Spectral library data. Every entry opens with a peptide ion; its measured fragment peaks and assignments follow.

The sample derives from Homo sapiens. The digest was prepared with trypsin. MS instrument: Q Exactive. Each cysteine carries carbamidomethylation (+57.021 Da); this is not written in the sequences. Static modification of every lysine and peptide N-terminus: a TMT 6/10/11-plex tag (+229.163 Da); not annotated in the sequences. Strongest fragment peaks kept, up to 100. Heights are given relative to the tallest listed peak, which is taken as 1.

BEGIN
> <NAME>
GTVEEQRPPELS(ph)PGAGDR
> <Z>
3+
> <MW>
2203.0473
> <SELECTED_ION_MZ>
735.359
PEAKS
(110.071 0.061); (112.087 0.294) R-17 immonium; (113.070 0.053); (115.086 0.194); (116.070 0.135); (155.081 0.163) internal PG; (158.092 0.248) y(1)-17; (167.081 0.135); (175.119 1.000) y(1); (176.159 0.077);
(188.159 0.152); (195.112 0.069) internal PP; (199.107 0.051) internal PE-28; (212.103 0.066); (226.118 0.089) internal PGA; (227.102 0.095) internal PE; (230.170 0.648) whole tag; (240.097 0.086); (241.082 0.090); (248.180 0.068);
(251.113 0.096); (252.170 0.051); (255.108 0.065); (268.140 0.165); (269.124 0.049); (273.119 0.065) y(2)-17; (284.124 0.059); (287.191 0.115) b(1); (296.160 0.054); (324.155 0.142) internal PPE;
(330.139 0.054) y(3)-17; (347.167 0.083) y(3); (360.244 0.104) a(2); (376.275 0.103); (388.239 0.281) b(2); (398.166 0.117) internal PGAGD; (401.177 0.051) y(4)-17; (415.193 0.048); (418.204 0.075) y(4); (430.257 0.085);
(431.255 0.055); (459.312 0.143) a(3); (469.297 0.067) b(3)-18; (473.329 0.052); (475.227 0.065) y(5); (487.307 0.379) b(3); (501.281 0.091); (506.261 0.109); (515.279 0.258) b(7)^2; (535.293 0.057);
(539.269 0.105) y(11)-98^2; (554.269 0.072) y(6)-18; (555.253 0.057) y(6)-17; (572.278 0.754) y(6); (588.355 0.174) a(4); (600.346 0.078); (616.349 0.538) b(4); (641.298 0.098) y(7)-98; (653.347 0.072); (662.855 0.219);
(676.852 0.227) b(10)^2; (681.349 0.090) y(13)-98^2; (681.847 0.122) y(13)-98^2+i; (702.696 0.217) parent-98^3; (708.701 0.071); (709.033 0.145); (717.397 0.208) a(5); (719.399 0.066); (745.392 0.426) b(5); (754.381 0.185) y(8)-98;
(762.421 0.096); (763.415 0.055); (767.906 0.169) b(12)-98^2; (772.396 0.083); (776.915 0.057); (837.457 0.128); (845.451 0.078) a(6); (872.438 0.053); (873.445 0.158) b(6); (883.421 0.117) y(9)-98;
(884.436 0.055); (890.476 0.252); (903.420 0.068); (921.438 0.049); (966.474 0.109); (974.480 0.061); (974.976 0.169); (975.479 0.275); (980.477 0.166) y(10)-98; (983.984 0.091);
(984.516 0.062); (998.487 0.065); (1012.524 0.160) b(7)-17; (1059.517 0.091); (1077.531 0.429) y(11)-98; (1095.544 0.167); (1120.576 0.056); (1196.581 0.050); (1377.680 0.052); (1378.677 0.056)
END
Chance of being right: 99%

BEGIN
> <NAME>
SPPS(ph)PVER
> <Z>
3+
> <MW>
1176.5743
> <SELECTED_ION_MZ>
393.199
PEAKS
(110.071 0.013); (112.087 0.035) R-17 immonium; (115.086 0.021); (116.070 0.056); (139.086 0.044); (145.107 0.017); (149.023 0.095); (151.027 0.041); (154.060 0.015); (158.092 0.037) y(1)-17;
(158.136 0.011); (167.081 0.103); (169.133 0.026) internal PV-28; (172.071 0.011); (173.106 0.011); (175.119 0.276) y(1); (175.156 0.023); (176.116 0.015); (176.159 0.057); (177.098 0.012);
(184.628 0.010); (187.086 0.021); (187.121 0.015); (188.118 0.010); (188.159 0.026); (190.111 0.011); (193.633 0.147); (195.076 0.072); (195.112 0.015) internal PP; (197.128 0.012) internal PV;
(200.176 0.146); (201.122 0.020) internal VE-28; (214.140 0.014); (220.169 0.014); (226.118 0.012); (227.102 0.020); (229.117 0.019) internal VE; (230.170 0.303) whole tag; (236.139 0.025); (248.180 0.069);
(249.196 0.011); (252.097 0.013); (256.644 0.018); (259.197 0.013); (264.133 0.026); (266.149 0.025); (269.124 0.057); (272.171 0.021); (273.177 0.031); (275.171 0.031);
(275.184 0.063); (276.670 0.044); (286.150 0.016) y(2)-18; (287.134 0.068) y(2)-17; (287.191 0.065); (289.207 0.212) a(1); (294.144 0.028); (299.191 0.047); (302.176 0.011); (303.169 0.011);
(304.127 0.031); (304.160 0.088) y(2); (310.190 0.011); (316.198 0.031); (317.202 1.000) b(1); (324.694 0.011); (325.197 0.199); (333.192 0.017); (335.830 0.017); (339.194 0.022);
(352.254 0.040); (353.239 0.019); (358.067 0.012); (364.245 0.010); (368.192 0.014); (376.215 0.018); (376.275 0.011); (384.243 0.044); (386.202 0.014) y(3)-17; (403.229 0.177) y(3);
(413.213 0.017); (414.254 0.027) b(2); (415.229 0.015); (483.254 0.012) y(4)-17; (500.282 0.074) y(4); (554.293 0.010); (567.288 0.060); (569.304 0.037) y(5)-98; (579.289 0.018); (580.329 0.020) b(4)-98;
(597.298 0.150); (666.355 0.084) y(6)-98
END
Chance of being right: 99%

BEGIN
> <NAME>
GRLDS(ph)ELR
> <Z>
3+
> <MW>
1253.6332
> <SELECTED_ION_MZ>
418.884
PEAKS
(112.087 0.262) R-17 immonium; (113.071 0.063); (115.087 0.240); (116.071 0.201); (132.069 0.039); (140.082 0.043); (156.113 0.115); (157.108 0.045) y(1)-18; (158.092 0.290) y(1)-17; (175.119 0.854) y(1);
(193.142 0.030); (197.103 0.069); (197.128 0.039); (199.071 0.048); (200.647 0.042); (201.139 0.061); (208.152 0.047); (217.082 0.033); (222.150 0.440) b(2)^2; (230.170 0.152) whole tag;
(231.155 0.040); (234.678 0.031); (235.170 0.295); (248.180 0.073); (248.676 0.071); (253.165 0.059); (259.197 0.046) a(1); (264.694 0.109); (268.140 0.034); (271.176 0.164) y(2)-17;
(278.148 0.032); (286.104 0.044); (286.207 0.058); (287.191 0.132) b(1); (287.205 0.087); (288.203 1.000) y(2); (300.213 0.301); (304.218 0.364); (314.098 0.086); (336.205 0.660) b(4)^2;
(344.719 0.039); (356.719 0.037); (362.203 0.029); (365.723 0.043); (370.716 0.345) b(5)-98^2; (374.260 0.032); (376.276 0.046); (379.229 0.030); (379.721 0.103); (386.226 0.138) parent-98^3;
(392.229 0.257); (398.271 0.273); (399.234 0.103) y(3)-18; (401.270 0.156); (417.246 0.110) y(3); (421.239 0.466); (426.266 0.576) b(2)-17; (427.229 0.042); (430.245 0.183); (435.237 0.325) b(6)-98^2;
(442.241 0.033); (443.294 0.035) b(2); (444.243 0.214); (464.252 0.063); (468.257 0.029); (477.780 0.072); (486.267 0.200) y(4)-98; (486.788 0.053); (491.261 0.031); (496.253 0.039);
(499.773 0.048); (500.269 0.085); (500.784 0.063); (504.277 0.205); (509.278 0.044); (509.788 0.044); (511.356 0.097); (513.277 0.063); (514.278 0.077); (539.348 0.104) b(3)-17;
(556.378 0.040) b(3); (566.257 0.036); (583.287 0.043); (584.268 0.052); (601.293 0.360) y(5)-98; (611.277 0.029); (619.303 0.117); (654.378 0.112) b(4)-17; (683.346 0.052); (684.347 0.052);
(696.368 0.031); (711.342 0.042); (712.340 0.084); (714.379 0.136) y(6)-98; (723.401 0.029); (724.363 0.033); (729.354 0.034); (730.354 0.048); (732.389 0.044); (842.446 0.037)
END
Chance of being right: 99%